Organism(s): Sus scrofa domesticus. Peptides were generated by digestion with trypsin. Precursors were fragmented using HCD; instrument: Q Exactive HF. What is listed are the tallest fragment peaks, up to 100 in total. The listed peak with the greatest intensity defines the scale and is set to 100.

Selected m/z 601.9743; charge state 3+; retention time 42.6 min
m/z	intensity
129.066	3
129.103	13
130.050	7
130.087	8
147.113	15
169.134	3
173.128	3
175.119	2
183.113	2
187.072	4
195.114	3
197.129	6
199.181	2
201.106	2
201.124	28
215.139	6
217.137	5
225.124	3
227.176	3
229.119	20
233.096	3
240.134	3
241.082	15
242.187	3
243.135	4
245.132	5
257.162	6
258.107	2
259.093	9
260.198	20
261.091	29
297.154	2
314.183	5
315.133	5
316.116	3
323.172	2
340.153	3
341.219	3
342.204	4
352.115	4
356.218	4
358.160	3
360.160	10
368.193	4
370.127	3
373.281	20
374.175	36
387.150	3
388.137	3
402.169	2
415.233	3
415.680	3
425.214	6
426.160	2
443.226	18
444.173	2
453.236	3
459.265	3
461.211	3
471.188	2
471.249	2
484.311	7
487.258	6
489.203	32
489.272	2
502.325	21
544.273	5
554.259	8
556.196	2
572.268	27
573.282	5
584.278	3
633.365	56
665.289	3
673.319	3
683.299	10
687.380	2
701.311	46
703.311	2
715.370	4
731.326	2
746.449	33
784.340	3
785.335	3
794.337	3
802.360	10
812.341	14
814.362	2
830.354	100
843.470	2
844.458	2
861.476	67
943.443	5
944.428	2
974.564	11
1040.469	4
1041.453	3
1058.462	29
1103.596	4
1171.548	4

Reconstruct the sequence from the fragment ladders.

Converting the precursor at m/z 601.9743 (3+) to neutral mass gives 1802.901 Da.

y-ion ladder, read starting at the C-terminus, from H2O plus a proton (19.018):
y1 147.113: +128.095 = K
y2 260.198: +113.085 = L/I
y3 373.281: +113.083 = L/I
y4 502.325: +129.044 = E
y5 633.365: +131.040 = M
y6 746.449: +113.084 = L/I
y7 861.476: +115.027 = D
y8 974.564: +113.088 = L/I
y9 1103.596: +129.032 = E
Difference between MH+ and the last y ion: 700.31 = a gap of unknown composition

From a start of one proton (1.007), the b ions read from the N-terminal end:
b 257.162: +256.155 = possibly K + Q (order not shown)
b 314.183: +57.021 = G
b 443.226: +129.043 = E
b 572.268: +129.042 = E
b 701.311: +129.043 = E
b 830.354: +129.043 = E
b 943.443: +113.089 = L/I
b 1058.462: +115.019 = D
b 1171.548: +113.086 = L/I

These singly charged ions give only part of the sequence: [256.155]GEEEELDLMELLK. Any L could be I.

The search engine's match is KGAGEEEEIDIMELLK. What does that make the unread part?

- KGA: calculated 256.154, observed 256.155
Whole peptide: calculated 1802.897 Da, measured 1802.901.

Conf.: high, 99%
Assignments: 129.066: GA internal, 129.103: y1-H2O, 130.087: y1-NH3, 147.113: y1, 187.072: GE internal, 199.181: LL-CO internal, 201.124: ID-CO internal, 215.139: EI-CO internal, 217.137: IM-CO internal, 225.124: EI-H2O internal, 227.176: LL internal, 229.119: ID internal, 233.096: ME-CO internal, 240.134: b3-NH3, 241.082: EE-H2O internal, 242.187: y2-H2O, 243.135: EI internal, 245.132: IM internal, 257.162: b3, 258.107: AGE internal, 259.093: EE internal, 260.198: y2, 261.091: ME internal, 297.154: b4-NH3, 314.183: b4, 316.116: GEE internal, 340.153: EID-H2O internal, 342.204: IDI internal, 356.218: ELL internal, 358.160: EID internal, 360.160: DIM internal, 370.127: EEE-H2O internal, 373.281: y3, 374.175: IME internal, 387.150: AGEE internal, 388.137: EEE internal, 415.233: a5, 415.680: b8^2+, 425.214: b5-H2O, 443.226: b5, 471.249: EIDI internal, 484.311: y4-H2O, 487.258: IMEL internal, 489.203: DIME internal, 502.325: y4, 544.273: a6, 554.259: b6-H2O, 572.268: b6, 633.365: y5, 673.319: a7, 683.299: b7-H2O, 701.311: b7, 746.449: y6, 802.360: a8, 812.341: b8-H2O, 830.354: b8, 843.470: y7-H2O, 844.458: y7-NH3, 861.476: y7, 943.443: b9, 974.564: y8, 1058.462: b10, 1103.596: y9, 1171.548: b11